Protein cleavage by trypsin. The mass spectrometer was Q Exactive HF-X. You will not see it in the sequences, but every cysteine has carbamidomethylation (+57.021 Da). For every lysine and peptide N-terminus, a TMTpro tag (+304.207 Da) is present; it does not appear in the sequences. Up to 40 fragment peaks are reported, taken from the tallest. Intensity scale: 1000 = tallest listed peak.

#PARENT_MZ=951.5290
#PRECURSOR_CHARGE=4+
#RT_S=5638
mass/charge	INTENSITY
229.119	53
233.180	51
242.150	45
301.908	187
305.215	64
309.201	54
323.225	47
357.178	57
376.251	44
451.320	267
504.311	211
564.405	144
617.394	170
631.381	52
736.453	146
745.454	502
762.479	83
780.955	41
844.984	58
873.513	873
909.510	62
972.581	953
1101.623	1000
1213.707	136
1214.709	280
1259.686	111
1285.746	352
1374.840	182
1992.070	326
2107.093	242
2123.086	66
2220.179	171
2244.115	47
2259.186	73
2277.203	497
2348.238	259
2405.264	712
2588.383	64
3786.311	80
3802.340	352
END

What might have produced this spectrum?
  AQLQQVELALGAGLDSSEQADLRQLQGDLK | 99%

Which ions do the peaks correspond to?
| m/z | ion |
|---|---|
| 229.119 | internal VE |
| 242.150 | internal QL |
| 305.215 | whole tag |
| 357.178 | internal QVE |
| 376.251 | b1 |
| 451.320 | y1 |
| 504.311 | b2 |
| 564.405 | y2 |
| 617.394 | b3 |
| 631.381 | y8++ |
| 736.453 | y4 |
| 745.454 | b4 |
| 780.955 | y11++ |
| 844.984 | y12++ |
| 873.513 | b5 |
| 909.510 | y13++ |
| 972.581 | b6 |
| 1101.623 | b7 |
| 1214.709 | b8 |
| 1259.686 | y21++ |
| 1285.746 | b9 |
| 1374.840 | y9 |
| 1992.070 | y15 |
| 2107.093 | y16 |
| 2220.179 | y17 |
| 2259.186 | y18-H2O |
| 2277.203 | y18 |
| 2348.238 | y19 |
| 2405.264 | y20 |

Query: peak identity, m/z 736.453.
Ion: y4. m/z: 736.453. Corresponds to the last 4 residues (GDLK), charge 1+.

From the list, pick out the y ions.
y1, y2, y4, y8, y9, y11, y12, y13, y15, y16, y17, y18, y19, y20 and y21.

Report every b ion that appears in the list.
b1, b2, b3, b4, b5, b6, b7, b8 and b9.